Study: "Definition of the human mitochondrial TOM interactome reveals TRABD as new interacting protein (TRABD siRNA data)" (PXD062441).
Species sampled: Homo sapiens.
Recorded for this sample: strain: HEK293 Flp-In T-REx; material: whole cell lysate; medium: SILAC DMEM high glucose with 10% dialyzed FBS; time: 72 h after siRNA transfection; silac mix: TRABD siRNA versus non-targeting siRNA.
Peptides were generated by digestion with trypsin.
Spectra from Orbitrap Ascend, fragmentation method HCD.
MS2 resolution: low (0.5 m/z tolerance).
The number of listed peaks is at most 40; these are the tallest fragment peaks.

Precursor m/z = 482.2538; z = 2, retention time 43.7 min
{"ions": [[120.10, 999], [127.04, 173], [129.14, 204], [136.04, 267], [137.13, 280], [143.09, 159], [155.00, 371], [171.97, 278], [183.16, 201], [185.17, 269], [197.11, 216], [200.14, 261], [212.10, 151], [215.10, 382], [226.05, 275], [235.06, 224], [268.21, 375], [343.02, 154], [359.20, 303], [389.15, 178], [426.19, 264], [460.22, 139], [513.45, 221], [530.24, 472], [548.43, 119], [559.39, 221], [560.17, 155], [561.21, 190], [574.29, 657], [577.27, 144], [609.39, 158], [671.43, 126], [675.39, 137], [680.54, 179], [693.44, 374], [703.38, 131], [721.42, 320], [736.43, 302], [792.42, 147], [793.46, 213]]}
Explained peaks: 155.00 is y1, 268.21 is y2, 530.24 is y4, 693.44 is y5, 792.42 is y6, 171.97 is b2, 137.13 is y1-H2O, 675.39 is y5-H2O, 120.10 is Imm-F, 136.04 is Imm-Y
First choice: GNVYFDLK(+8.01)
How sure: very strong
Formula: C39[13C]6H66N8[15N]2O13
Matched intensity: 36%
Backbone bonds with an ion: 5 of 7
Source protein: Probable cysteine--tRNA ligase, mitochondrial (CARS2, Q9HA77)
Order not fixed by the main ion series: G1-N2, F5-D6